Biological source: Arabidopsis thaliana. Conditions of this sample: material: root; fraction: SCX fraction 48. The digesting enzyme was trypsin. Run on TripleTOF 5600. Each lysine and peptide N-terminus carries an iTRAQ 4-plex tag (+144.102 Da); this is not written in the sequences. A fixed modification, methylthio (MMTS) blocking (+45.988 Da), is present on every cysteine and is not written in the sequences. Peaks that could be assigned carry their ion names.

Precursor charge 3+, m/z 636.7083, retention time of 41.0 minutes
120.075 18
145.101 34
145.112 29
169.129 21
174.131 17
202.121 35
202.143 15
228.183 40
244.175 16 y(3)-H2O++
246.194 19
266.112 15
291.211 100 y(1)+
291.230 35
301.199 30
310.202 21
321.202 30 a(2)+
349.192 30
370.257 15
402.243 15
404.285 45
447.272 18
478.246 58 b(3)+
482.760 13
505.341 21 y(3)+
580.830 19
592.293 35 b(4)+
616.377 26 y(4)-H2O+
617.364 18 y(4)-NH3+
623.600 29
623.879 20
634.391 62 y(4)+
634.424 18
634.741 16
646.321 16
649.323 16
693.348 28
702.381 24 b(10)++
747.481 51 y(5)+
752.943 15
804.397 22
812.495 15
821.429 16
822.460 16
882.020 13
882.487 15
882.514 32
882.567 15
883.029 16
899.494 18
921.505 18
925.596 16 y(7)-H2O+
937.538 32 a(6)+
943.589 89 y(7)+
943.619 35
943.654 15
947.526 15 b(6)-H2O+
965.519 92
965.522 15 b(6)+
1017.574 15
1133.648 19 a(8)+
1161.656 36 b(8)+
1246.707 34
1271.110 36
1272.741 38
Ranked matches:
1. GFENTKPVLETIK [0.99]
Modifications: only the fixed ones
Molecular formula: C79[13C]9H146N19[15N]3O24
Calculated mass: 1907.1093 Da
Precursor mass error: -3.3 ppm
Intensity explained: 38%
Order not fixed by the main ion series: G1-E3, T5-K6, P7-V8, T11-I12